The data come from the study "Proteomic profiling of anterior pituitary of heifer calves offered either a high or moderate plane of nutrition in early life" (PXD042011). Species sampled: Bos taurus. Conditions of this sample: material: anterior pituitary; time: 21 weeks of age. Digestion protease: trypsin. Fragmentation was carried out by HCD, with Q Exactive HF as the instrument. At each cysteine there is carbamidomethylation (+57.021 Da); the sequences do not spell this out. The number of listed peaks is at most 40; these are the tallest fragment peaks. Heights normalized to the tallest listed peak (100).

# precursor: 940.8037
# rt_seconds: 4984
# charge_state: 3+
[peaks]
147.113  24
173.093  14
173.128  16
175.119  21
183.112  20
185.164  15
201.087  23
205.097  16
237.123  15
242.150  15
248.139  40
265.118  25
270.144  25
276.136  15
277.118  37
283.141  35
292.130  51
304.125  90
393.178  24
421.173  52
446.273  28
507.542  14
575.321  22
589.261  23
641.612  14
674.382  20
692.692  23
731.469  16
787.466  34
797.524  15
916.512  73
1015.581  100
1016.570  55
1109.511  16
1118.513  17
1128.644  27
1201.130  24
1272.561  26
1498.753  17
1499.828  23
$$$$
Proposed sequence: SGFEPASLKEEMGEEAIVELVENGKK - 90%
Modifications: none | Molecular formula: C122H198N30O44S | Error: -0.2 ppm | Cleavages seen: 10 of 25 | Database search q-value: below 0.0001 | Source protein: Myosin-9 (MYH9, F1MQ37) | Location: 39-64 | Organism: Bos taurus | Precursor neutral mass: 2819.389 Da
Matched peaks: {"y1": 147.113, "b3": 292.130, "a4": 393.178, "b4": 421.173, "y4": 446.273, "y5": 575.321, "b6": 589.261, "y6": 674.382, "y7": 787.466, "y8": 916.512, "y9": 1015.581}